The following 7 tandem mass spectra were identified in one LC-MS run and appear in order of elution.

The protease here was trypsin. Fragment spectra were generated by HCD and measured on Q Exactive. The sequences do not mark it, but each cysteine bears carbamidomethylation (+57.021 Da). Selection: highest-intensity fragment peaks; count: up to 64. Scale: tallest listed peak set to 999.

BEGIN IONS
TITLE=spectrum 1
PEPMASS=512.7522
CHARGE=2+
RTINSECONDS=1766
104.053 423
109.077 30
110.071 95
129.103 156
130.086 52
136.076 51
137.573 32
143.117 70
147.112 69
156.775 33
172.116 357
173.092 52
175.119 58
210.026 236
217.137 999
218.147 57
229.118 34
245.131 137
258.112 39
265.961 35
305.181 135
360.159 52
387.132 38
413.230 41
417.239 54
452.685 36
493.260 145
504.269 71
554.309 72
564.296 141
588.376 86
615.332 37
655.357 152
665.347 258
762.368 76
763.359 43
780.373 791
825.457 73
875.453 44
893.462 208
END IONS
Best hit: MLDTASTSAK [almost certain]
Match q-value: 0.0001 | Observed mass: 1023.490 Da
Annotation:
* 104.05 = imm. M
* 129.10 = y1-H2O
* 130.09 = y1-NH3
* 147.11 = y1
* 173.09 = internal TA
* 217.14 = a2
* 218.15 = y2
* 229.12 = internal LD
* 245.13 = b2
* 305.18 = y3
* 360.16 = b3
* 493.26 = y5
* 564.30 = y6
* 665.35 = y7
* 762.37 = y8-H2O
* 780.37 = y8
* 875.45 = y9-H2O
* 893.46 = y9

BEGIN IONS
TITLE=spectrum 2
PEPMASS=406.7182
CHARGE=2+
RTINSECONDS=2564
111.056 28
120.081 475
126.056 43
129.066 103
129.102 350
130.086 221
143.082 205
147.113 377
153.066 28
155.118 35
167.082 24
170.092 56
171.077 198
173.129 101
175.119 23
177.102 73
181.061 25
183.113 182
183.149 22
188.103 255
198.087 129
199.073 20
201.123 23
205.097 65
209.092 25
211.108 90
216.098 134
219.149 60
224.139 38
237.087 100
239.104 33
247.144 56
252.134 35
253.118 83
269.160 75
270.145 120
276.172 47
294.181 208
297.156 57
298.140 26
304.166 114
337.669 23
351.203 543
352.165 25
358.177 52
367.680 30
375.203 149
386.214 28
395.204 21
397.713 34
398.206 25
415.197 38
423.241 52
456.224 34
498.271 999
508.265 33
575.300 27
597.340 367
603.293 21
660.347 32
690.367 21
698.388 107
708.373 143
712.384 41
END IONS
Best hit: NTVFGFK [almost certain]
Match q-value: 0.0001 | Observed mass: 811.422 Da
Annotation:
* 120.08 = imm. F
* 129.10 = y1-H2O
* 130.09 = y1-NH3
* 147.11 = y1
* 173.13 = internal TV-CO
* 177.10 = internal FG-CO
* 183.11 = internal TV-H2O
* 188.10 = a2
* 198.09 = b2-H2O
* 199.07 = b2-NH3
* 201.12 = internal TV
* 205.10 = internal FG
* 216.10 = b2
* 219.15 = internal VF-CO
* 247.14 = internal VF
* 276.17 = y2-H2O
* 294.18 = y2
* 297.16 = b3-H2O
* 298.14 = b3-NH3
* 304.17 = internal VFG
* 351.20 = y3
* 352.17 = internal FGF
* 397.71 = p-H2O^2
* 398.21 = p-NH3^2
* 498.27 = y4
* 597.34 = y5
* 698.39 = y6

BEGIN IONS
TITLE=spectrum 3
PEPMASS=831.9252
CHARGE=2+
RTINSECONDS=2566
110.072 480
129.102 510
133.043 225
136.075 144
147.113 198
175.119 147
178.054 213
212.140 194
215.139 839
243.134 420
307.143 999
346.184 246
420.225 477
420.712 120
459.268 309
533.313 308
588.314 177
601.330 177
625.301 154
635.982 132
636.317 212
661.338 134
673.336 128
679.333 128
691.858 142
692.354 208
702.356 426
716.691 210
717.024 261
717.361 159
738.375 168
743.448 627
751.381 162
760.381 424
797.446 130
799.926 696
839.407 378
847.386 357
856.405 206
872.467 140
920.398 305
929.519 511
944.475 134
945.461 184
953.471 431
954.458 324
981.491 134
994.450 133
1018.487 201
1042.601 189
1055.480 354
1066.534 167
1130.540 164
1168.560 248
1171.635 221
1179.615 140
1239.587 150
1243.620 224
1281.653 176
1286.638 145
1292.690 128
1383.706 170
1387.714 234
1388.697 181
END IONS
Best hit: KM(+15.99)TDEIGEPILLCK [almost certain]
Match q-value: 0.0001 | Observed mass: 1661.836 Da
Annotation:
* 129.10 = y1-H2O
* 133.04 = imm. C(cam)
* 147.11 = y1
* 212.14 = b2-CH4SO
* 307.14 = y2
* 420.23 = y3
* 533.31 = y4
* 743.45 = y6
* 799.93 = p-CH4SO^2
* 856.41 = b8-CH4SO
* 920.40 = b8
* 929.52 = y8
* 1042.60 = y9
* 1066.53 = b10-CH4SO
* 1130.54 = b10
* 1171.64 = y10
* 1243.62 = b11
* 1387.71 = y12

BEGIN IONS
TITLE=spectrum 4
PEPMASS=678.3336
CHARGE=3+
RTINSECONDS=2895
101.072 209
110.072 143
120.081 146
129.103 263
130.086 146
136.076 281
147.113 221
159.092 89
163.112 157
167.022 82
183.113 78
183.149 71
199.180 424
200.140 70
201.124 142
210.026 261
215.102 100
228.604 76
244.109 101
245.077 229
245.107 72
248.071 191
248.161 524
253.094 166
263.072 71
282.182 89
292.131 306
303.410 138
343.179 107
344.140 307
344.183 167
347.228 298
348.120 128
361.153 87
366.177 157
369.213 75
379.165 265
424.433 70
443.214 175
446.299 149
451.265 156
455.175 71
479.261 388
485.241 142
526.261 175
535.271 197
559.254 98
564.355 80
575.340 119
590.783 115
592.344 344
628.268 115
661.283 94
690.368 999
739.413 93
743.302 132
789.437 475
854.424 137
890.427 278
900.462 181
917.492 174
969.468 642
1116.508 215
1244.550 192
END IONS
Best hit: IIDHIFDDM(+15.99)QVDEVVTK [almost certain]
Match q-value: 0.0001 | Observed mass: 2031.979 Da
Annotation:
* 101.07 = imm. Q
* 110.07 = imm. H
* 120.08 = imm. F
* 129.10 = y1-H2O
* 130.09 = y1-NH3
* 147.11 = y1
* 183.11 = internal VT-H2O
* 199.18 = a2
* 201.12 = internal VT
* 215.10 = internal VD
* 245.08 = internal DE
* 248.16 = y2
* 253.09 = internal DH
* 347.23 = y3
* 366.18 = internal IDH
* 443.21 = internal VDEV
* 446.30 = y4
* 451.27 = a4
* 479.26 = b4
* 485.24 = b8^2
* 564.36 = a5
* 575.34 = y5
* 592.34 = b5
* 690.37 = y6
* 739.41 = b6
* 789.44 = y7
* 900.46 = y8-NH3
* 917.49 = y8
* 969.47 = b8
* 1116.51 = b9
* 1244.55 = b10

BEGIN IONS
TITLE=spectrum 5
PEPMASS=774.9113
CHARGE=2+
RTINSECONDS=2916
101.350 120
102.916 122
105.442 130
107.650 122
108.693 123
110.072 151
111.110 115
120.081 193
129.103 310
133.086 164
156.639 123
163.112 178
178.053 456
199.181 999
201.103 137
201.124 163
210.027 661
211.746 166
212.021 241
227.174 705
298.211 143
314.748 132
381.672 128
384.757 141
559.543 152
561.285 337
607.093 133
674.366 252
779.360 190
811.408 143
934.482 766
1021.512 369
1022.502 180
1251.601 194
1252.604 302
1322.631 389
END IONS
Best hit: LLATESPYIGDIEK [highly likely]
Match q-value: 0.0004 | Observed mass: 1547.808 Da
Annotation:
* 129.10 = y1-H2O
* 199.18 = a2
* 227.17 = b2
* 298.21 = b3
* 561.29 = y5
* 674.37 = y6
* 934.48 = y8
* 1021.51 = y9
* 1251.60 = y11
* 1322.63 = y12

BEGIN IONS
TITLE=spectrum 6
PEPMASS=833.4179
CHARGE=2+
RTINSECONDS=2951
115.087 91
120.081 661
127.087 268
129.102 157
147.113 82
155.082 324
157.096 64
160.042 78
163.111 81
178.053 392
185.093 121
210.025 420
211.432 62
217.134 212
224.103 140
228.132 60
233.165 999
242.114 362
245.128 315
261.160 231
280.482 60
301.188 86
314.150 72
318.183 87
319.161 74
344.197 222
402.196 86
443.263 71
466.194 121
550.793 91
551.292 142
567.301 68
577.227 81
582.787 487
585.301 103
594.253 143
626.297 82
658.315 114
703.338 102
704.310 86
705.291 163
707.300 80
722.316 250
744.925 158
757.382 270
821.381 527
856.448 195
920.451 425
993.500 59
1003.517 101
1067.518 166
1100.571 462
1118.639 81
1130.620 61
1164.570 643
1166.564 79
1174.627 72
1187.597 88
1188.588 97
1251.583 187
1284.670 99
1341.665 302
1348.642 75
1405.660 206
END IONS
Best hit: FIGPSPFVVQQM(+15.99)GDK [almost certain]
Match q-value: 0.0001 | Observed mass: 1664.821 Da
Annotation:
* 120.08 = imm. F
* 127.09 = internal GP-CO
* 129.10 = y1-H2O
* 147.11 = y1
* 155.08 = internal GP
* 157.10 = internal PS-CO
* 185.09 = internal PS
* 217.13 = internal PF-CO
* 224.10 = internal GPS-H2O
* 228.13 = internal VQ
* 233.17 = a2
* 242.11 = internal GPS
* 245.13 = internal PF
* 261.16 = b2
* 318.18 = b3
* 319.16 = y3
* 344.20 = internal PFV
* 402.20 = y7-H2O^2
* 443.26 = internal PFVV
* 466.19 = y4
* 550.79 = y10-CH4SO^2
* 577.23 = y5-NH3
* 582.79 = y10^2
* 594.25 = y5
* 626.30 = y11^2
* 658.32 = y6-CH4SO
* 703.34 = y13^2
* 704.31 = y6-H2O
* 705.29 = y6-NH3
* 722.32 = y6
* 757.38 = y7-CH4SO
* 821.38 = y7
* 856.45 = y8-CH4SO
* 920.45 = y8
* 1003.52 = y9-CH4SO
* 1067.52 = y9
* 1100.57 = y10-CH4SO
* 1164.57 = y10
* 1187.60 = y11-CH4SO
* 1251.58 = y11
* 1348.64 = y12
* 1405.66 = y13

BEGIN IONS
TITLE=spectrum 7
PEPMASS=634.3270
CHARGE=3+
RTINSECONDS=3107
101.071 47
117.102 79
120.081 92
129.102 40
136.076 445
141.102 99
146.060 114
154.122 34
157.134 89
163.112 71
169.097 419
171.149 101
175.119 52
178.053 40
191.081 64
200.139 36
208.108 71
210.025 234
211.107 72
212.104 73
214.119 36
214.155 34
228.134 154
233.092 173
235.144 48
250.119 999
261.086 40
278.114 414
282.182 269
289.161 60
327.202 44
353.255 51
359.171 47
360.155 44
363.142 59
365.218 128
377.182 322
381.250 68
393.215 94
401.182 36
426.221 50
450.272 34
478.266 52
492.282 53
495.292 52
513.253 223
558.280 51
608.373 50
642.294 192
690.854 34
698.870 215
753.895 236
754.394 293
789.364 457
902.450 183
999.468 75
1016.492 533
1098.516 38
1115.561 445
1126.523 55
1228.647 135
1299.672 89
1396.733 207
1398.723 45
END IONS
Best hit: NYVQPAIVNLFESHNR [almost certain]
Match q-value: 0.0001 | Observed mass: 1899.959 Da
Annotation:
* 101.07 = imm. Q
* 120.08 = imm. F
* 136.08 = imm. Y
* 141.10 = internal PA-CO
* 169.10 = internal PA
* 175.12 = y1
* 200.14 = internal VQ-CO
* 214.12 = internal VN
* 228.13 = internal VQ
* 250.12 = a2
* 261.09 = b2-NH3
* 278.11 = b2
* 282.18 = internal PAI
* 289.16 = y2
* 327.20 = internal IVN
* 359.17 = b3-H2O
* 360.16 = b3-NH3
* 377.18 = b3
* 381.25 = internal PAIV
* 426.22 = y3
* 495.29 = internal PAIVN
* 513.25 = y4
* 558.28 = y9^2
* 608.37 = internal PAIVNL
* 642.29 = y5
* 698.87 = y12^2
* 753.90 = y13-H2O^2
* 754.39 = y13-NH3^2
* 789.36 = y6
* 902.45 = y7
* 999.47 = y8-NH3
* 1016.49 = y8
* 1115.56 = y9
* 1228.65 = y10
* 1299.67 = y11
* 1396.73 = y12